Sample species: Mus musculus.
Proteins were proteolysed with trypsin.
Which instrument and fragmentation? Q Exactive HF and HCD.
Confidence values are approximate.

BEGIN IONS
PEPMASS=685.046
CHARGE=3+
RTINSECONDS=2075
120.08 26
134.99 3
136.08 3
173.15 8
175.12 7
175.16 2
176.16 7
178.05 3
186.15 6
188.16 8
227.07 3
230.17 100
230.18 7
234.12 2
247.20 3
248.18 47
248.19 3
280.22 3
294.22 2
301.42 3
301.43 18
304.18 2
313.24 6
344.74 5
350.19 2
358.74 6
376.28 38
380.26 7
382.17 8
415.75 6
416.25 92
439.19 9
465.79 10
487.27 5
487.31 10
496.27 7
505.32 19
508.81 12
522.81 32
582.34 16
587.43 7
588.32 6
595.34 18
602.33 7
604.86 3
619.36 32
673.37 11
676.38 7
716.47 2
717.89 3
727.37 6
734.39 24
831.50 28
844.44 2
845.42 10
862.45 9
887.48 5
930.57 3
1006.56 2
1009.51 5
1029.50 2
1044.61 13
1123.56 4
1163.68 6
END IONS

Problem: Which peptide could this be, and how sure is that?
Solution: [TMT6plex]-K[TMT6plex]EDVNFQDNEK[TMT6plex] (prob. 0.99)

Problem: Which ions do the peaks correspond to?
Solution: 230.17: tag ion, 416.25: b3^2, 376.28: y1, 619.36: y3, 522.81: b5^2, 831.50: b3, 120.08: Imm-F, 734.39: y4, 505.32: y2, 1044.61: b5, 845.42: y5-NH3, 487.31: y2-H2O, 465.79: b4^2, 862.45: y5, 587.43: b1, 602.33: y3-NH3, 358.74: b2^2, 1009.51: y6, 1123.56: y7, 930.57: b4, 717.89: b8^2, 716.47: b2, 294.22: b1^2, 844.44: y5-H2O

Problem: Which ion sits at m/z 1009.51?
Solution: Ion: y6. m/z: 1009.51. Corresponds to the last 6 residues (FQDNEK), charge 1+.